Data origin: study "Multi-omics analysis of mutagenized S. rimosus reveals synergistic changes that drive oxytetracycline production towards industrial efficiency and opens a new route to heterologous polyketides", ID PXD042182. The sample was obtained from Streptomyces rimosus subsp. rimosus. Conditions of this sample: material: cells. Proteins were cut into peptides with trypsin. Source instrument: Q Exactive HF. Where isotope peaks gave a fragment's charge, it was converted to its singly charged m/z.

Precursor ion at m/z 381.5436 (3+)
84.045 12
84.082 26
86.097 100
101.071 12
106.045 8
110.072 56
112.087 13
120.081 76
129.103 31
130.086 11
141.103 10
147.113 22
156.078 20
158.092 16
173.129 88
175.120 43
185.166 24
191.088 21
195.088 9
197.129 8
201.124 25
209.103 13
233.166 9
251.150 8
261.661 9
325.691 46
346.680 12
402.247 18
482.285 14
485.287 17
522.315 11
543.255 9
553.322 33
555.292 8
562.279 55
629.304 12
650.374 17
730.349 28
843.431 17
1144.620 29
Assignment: VTVLTSTHER, very high, 99%
Mods: none
Chemical formula: C48H83N15O17
Calculated mass: 1141.6091 Da
Error: -0.1 ppm
Bond coverage: 5 of 9
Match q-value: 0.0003
Protein: 2,3-dehydroadipyl-CoA hydratase (paaF3, A0ABY3YZC5)
Position in protein: 55-64
Taxon: Streptomyces rimosus
Neutral mass: 1141.609 Da
Residues whose order the peaks leave open: V1-T2, S6-E9
Fragment annotation: immonium E-H2O = 84.045, immonium L/I = 86.097, immonium H = 110.072, immonium R-NH3 = 112.087, y1-NH3 = 158.092, a2 = 173.129, y1 = 175.120, b2 = 201.124, y5 = 629.304, y6 = 730.349, y7 = 843.431